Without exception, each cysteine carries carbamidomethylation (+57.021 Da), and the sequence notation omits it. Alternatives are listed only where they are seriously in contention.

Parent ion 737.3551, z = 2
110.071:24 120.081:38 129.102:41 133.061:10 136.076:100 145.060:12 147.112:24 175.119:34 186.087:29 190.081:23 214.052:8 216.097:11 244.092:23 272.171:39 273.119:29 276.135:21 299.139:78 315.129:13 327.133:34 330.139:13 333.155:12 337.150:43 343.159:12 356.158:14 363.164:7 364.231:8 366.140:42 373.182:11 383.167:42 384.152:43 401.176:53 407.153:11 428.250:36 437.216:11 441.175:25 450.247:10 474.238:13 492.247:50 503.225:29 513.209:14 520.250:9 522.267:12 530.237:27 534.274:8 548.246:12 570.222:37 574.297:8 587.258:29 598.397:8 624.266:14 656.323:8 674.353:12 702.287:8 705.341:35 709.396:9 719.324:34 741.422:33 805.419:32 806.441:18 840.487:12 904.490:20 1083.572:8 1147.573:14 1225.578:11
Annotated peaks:
| m/z | ion |
|---|---|
| 147.11 | y1 +K |
| 492.25 | y4 +PTM[Oxidation] |
| 805.42 | y7 +GQK |
| 904.49 | y8 +V |
| 1147.57 | y10 +NE |
| 574.30 | y10(2+) |
| 327.13 | b2 +YY |
| 441.18 | b3 +N |
| 570.22 | b4 +E |
| 129.10 | y1-H2O |
| 276.14 | y2-H2O |
| 428.25 | y4-CH4SO |
| 474.24 | y4-H2O |
| 741.42 | y7-CH4SO |
| 840.49 | y8-CH4SO |
| 1083.57 | y10-CH4SO |
| 299.14 | a2 |
| 343.16 | int(NEV) |
| 407.15 | int(YNE) |
| 136.08 | immonium Y |
Hits:
1) YYNEVGQKPTM[Oxidation]K, probability 99%
Modified residues: oxidation on M11
Calculated monoisotopic mass: 1472.6970 Da
Precursor error: -0.9 ppm
Backbone bonds with an ion: 6 of 11
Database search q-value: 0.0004
From protein: Ferrochelatase, mitochondrial (Fech, P22315)
Location: 208-219
Species: Mus musculus
Measured neutral mass: 1472.696 Da

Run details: This sample is of Mus musculus origin. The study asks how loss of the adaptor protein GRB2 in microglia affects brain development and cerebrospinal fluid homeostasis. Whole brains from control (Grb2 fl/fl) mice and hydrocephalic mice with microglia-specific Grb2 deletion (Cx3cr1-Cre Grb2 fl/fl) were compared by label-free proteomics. Protease used: trypsin. Data were collected with HCD fragmentation on Q Exactive Plus.